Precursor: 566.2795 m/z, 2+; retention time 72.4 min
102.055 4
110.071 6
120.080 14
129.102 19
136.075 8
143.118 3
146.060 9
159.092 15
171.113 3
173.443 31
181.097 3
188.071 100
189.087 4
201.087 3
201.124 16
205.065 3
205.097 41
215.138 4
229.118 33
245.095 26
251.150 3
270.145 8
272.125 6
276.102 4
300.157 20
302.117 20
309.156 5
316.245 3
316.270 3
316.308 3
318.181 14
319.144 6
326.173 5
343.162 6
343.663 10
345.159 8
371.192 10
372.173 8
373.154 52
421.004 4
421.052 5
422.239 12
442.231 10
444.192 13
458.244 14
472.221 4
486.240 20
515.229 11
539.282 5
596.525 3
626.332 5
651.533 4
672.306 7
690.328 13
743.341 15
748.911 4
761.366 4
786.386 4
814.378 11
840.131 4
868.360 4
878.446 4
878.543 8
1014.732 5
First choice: VEAAAPM[+15.9949]GALW (high)
Precursor error: +1.3 ppm | Bond coverage: 8 of 10 | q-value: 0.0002 | Species: Homo sapiens | Precursor neutral mass: 1130.544 Da | Residues whose order the peaks leave open: V1-E2, M7-G8
Peak annotations:
m/z 373.154: internal APM[+15.9949]G
m/z 205.097: y1
m/z 229.118: b2
m/z 302.117: internal PM[+15.9949]G
m/z 300.157: b3
m/z 486.240: internal PM[+15.9949]GAL
m/z 201.124: a2
m/z 159.092: imm(W)
m/z 743.341: b8
m/z 318.181: y2
m/z 690.328: y6
m/z 814.378: b9
m/z 442.231: b5
m/z 371.192: b4
m/z 272.125: internal EAA
m/z 343.162: internal EAAA
m/z 626.332: y6-CH4SO
m/z 539.282: b6
m/z 786.386: a9
m/z 761.366: y7
m/z 276.102: internal M[+15.9949]GA
m/z 102.055: imm(E)

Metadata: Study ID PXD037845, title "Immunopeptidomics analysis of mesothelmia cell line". Derived from Homo sapiens. The analysis was done without digesting the sample with a protease. Acquisition was done on Orbitrap Fusion.